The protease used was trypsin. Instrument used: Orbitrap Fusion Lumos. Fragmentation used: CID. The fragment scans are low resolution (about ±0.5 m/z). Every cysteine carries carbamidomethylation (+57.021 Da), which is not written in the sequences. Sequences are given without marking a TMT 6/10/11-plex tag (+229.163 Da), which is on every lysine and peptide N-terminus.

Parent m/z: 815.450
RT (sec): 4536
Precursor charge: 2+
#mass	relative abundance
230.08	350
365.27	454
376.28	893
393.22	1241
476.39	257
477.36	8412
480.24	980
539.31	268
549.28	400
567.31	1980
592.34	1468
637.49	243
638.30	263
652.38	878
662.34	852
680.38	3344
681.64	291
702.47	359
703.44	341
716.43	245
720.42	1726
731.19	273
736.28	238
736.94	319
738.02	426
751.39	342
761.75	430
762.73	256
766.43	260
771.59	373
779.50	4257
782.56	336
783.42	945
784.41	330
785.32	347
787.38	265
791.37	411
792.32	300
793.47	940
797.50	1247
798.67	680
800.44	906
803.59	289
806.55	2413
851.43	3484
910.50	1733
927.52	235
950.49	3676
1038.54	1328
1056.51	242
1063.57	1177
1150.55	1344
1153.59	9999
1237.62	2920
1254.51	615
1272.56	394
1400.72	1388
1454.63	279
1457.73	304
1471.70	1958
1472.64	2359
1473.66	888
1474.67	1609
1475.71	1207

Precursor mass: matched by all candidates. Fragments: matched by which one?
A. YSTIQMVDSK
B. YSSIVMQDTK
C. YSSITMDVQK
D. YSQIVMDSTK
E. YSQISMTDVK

YSSIVMQDTK, candidate B.

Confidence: secure
Explained peaks: 1153.59: b8+, 477.36: y2+, 779.50: b5+, 950.49: y6+, 851.43: y5+, 680.38: b4+, 1237.62: y9+, 806.55: p-H2O++, 567.31: b3+, 910.50: b6+, 720.42: y4+, 592.34: y3+, 1150.55: y8+, 1038.54: b7+, 393.22: b1+, 1063.57: y7+, 480.24: b2+, 376.28: y1+, 652.38: a4+, 662.34: b4-H2O+, 1254.51: b9+, 365.27: a1+, 549.28: b3-H2O+, 702.47: y4-H2O+, 751.39: a5+, 539.31: a3+